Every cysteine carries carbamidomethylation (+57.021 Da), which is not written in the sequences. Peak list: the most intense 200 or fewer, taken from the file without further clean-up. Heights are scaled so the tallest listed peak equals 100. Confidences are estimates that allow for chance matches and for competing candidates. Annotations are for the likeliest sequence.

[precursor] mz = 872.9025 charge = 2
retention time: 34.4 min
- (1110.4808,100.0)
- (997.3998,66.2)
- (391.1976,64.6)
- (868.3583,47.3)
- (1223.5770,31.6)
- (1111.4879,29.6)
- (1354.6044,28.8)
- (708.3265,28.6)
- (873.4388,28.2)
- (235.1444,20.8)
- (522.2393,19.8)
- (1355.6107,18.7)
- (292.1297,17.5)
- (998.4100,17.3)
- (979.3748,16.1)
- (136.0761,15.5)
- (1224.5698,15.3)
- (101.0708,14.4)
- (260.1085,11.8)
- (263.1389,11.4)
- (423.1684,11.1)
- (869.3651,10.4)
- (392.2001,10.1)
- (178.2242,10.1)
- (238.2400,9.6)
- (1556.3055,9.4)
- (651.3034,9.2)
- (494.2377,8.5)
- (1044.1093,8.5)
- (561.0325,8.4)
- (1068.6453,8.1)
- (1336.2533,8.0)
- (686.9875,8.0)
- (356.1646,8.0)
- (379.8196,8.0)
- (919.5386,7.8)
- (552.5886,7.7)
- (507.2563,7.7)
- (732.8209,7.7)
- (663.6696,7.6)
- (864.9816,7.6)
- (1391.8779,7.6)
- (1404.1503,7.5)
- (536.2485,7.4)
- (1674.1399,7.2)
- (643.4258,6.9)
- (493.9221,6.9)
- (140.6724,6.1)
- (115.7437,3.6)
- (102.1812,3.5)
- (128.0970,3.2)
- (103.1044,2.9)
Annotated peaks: y5 = 507.2563; y7 = 651.3034; y8 = 708.3265; y9 = 868.3583; y10 = 997.3998; y11 = 1110.4808; y12 = 1223.5770; y13 = 1354.6044; b2 = 263.1389; b3 = 391.1976; b4 = 522.2393; y10-H2O = 979.3748; y14-H2O^2 = 732.8209; a2 = 235.1444; internal-QM = 260.1085; internal-YQ = 292.1297; internal-YQM = 423.1684; imm(Q) = 101.0708; imm(Y) = 136.0761; b3 M+1 = 392.2001; y9 M+1 = 869.3651; y10 M+1 = 998.4100; y11 M+1 = 1111.4879; y12 M+1 = 1224.5698; y13 M+1 = 1355.6107
Assignment: VYQMILECGGSSGTSR, probability 0.99
PTMs: only the fixed ones; Formula: C71H117N21O26S2; Theoretical neutral mass: 1743.7920 Da; Mass error: -0.9 ppm; Cleavages seen: 9 of 15; Neutral mass: 1743.790 Da

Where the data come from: The sample: run type: standard. Fragmented using HCD. Sample: chemically synthesised peptides.